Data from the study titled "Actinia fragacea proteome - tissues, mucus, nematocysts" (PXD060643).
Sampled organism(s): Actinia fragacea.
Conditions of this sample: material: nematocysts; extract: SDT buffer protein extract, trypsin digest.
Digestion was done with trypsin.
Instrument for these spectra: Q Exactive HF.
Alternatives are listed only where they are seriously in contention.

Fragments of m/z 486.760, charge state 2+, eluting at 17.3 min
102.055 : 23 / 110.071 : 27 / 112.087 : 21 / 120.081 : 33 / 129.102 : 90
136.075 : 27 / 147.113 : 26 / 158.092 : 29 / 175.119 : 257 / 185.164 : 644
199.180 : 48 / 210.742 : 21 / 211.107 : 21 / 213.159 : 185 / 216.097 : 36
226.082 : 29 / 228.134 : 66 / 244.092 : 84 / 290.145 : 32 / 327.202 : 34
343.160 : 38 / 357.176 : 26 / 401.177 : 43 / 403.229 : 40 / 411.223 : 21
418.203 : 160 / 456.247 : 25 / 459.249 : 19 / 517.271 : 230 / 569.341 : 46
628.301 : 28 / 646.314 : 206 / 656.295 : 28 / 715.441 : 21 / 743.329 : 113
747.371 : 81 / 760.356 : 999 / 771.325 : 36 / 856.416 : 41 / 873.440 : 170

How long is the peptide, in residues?
The peptide has 8 residues.

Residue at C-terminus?
The residue is arginine (R).

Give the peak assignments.
y1	175.12
y2	290.15
y3	418.20
y4	517.27
y5	646.31
y6	760.36
y7	873.44
b2	213.16
b3	327.20
b4	456.25
y1-NH3	158.09
y3-NH3	401.18
y5-H2O	628.30
y6-NH3	743.33
y7-NH3	856.42
a2	185.16
int(NE-CO)	216.10
int(NE-H2O)	226.08
int(LN)	228.13
int(NE)	244.09
int(NEV)	343.16
int(LNE)	357.18
immonium E	102.06
immonium R-NH3	112.09

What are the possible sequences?
VLNEVQDR (99%)

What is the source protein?
RNA helicase (LOC116303995, A0A6P8IRB1, Actinia tenebrosa), residues 401 to 408.

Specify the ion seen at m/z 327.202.
It is b3 at m/z 327.202: the first 3 residues (VLN), charge 1+.

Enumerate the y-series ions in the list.
y1, y2, y3, y4, y5, y6 and y7.